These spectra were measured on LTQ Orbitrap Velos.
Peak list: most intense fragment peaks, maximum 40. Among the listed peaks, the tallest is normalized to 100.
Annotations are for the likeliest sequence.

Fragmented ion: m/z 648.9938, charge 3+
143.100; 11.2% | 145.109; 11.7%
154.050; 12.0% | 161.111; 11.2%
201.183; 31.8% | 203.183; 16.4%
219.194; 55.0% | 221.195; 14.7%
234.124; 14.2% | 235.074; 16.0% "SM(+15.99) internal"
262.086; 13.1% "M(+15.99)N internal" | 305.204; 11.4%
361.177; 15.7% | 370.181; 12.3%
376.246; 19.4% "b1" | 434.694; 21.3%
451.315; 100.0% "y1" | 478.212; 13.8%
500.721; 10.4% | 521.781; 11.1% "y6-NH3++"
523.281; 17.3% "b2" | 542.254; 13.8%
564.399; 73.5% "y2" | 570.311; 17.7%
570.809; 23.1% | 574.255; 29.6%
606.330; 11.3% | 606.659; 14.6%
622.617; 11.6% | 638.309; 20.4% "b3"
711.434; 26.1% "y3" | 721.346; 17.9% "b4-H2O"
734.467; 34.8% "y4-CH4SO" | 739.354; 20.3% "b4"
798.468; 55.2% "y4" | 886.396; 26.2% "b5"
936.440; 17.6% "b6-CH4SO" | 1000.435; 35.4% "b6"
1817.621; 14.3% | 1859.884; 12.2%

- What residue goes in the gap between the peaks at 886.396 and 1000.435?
  The two peaks differ by 114.039; this matches asparagine (N), residue mass 114.043.

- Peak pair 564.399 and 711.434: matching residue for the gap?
  The spacing of 147.035 matches methionine (M) with oxidation, whose residue mass is 147.035.

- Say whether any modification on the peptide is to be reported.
  Yes, the peptide is modified: an iTRAQ 8-plex tag on the N-terminus, oxidation on M2, oxidation on M5, oxidation on M9 and an iTRAQ 8-plex tag on K11.

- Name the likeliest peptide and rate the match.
  (+304.21)-AM(+15.99)DTM(+15.99)NFSM(+15.99)IK(+304.21) - near certain, 99%